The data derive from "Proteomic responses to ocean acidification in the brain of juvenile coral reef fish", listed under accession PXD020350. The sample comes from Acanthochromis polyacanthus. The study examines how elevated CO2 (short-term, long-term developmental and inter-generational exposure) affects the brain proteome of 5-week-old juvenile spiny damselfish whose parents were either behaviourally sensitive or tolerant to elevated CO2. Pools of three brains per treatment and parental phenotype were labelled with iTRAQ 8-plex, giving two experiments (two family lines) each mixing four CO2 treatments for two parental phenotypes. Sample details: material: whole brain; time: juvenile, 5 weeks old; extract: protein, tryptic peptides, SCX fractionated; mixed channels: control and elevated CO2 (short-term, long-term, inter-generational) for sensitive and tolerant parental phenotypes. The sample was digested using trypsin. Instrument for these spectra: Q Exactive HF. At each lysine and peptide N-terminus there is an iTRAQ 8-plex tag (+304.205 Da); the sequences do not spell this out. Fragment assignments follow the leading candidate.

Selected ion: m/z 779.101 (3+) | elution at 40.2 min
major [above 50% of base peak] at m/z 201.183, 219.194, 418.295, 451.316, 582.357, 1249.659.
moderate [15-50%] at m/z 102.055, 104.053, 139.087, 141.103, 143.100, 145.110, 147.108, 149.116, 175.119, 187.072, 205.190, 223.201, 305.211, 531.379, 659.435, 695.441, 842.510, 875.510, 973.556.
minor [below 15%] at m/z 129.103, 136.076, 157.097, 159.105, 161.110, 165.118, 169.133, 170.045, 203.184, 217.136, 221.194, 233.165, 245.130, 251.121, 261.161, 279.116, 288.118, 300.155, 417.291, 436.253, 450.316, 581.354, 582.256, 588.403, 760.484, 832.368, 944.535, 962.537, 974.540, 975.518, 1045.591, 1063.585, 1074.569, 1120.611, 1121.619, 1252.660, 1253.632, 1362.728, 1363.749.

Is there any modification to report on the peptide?
Modifications to report: none.

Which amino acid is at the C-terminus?
Lysine (K)

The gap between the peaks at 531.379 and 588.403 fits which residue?
Gap of 57.024 observed, consistent with residue mass 57.021 for glycine (G).

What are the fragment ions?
{"451.32": "y1 +K", "582.36": "y2 +M", "695.44": "y3 +L", "842.51": "y4 +F", "973.56": "y5 +M", "418.30": "b1 +I", "531.38": "b2 +I", "588.40": "b3 +G", "659.44": "b4 +A", "760.48": "b5 +T", "875.51": "b6 +D", "962.54": "b7 +S", "1063.59": "b8 +T", "1120.61": "b9 +G", "1249.66": "b10 +E", "1362.73": "b11 +L", "944.54": "b7-18", "1045.59": "b8-18", "187.07": "internal GE", "217.14": "internal LM-28", "233.17": "internal FL-28", "245.13": "internal LM", "251.12": "internal MF-28", "261.16": "internal FL", "279.12": "internal MF", "288.12": "internal ATD", "300.16": "internal GEL", "102.06": "imm(E)", "104.05": "imm(M)", "305.21": "intact tag", "1121.62": "b9 isotope"}

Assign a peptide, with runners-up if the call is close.
IIGATDSTGELMFLMK
ID confidence: high, 99%

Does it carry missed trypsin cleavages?
Zero.

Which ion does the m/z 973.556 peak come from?
The peak at m/z 973.556 is y5: the last 5 residues (MFLMK), charge 1+.

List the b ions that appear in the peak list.
b1, b2, b3, b4, b5, b6, b7, b8, b9, b10 and b11.

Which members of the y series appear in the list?
y1, y2, y3, y4 and y5.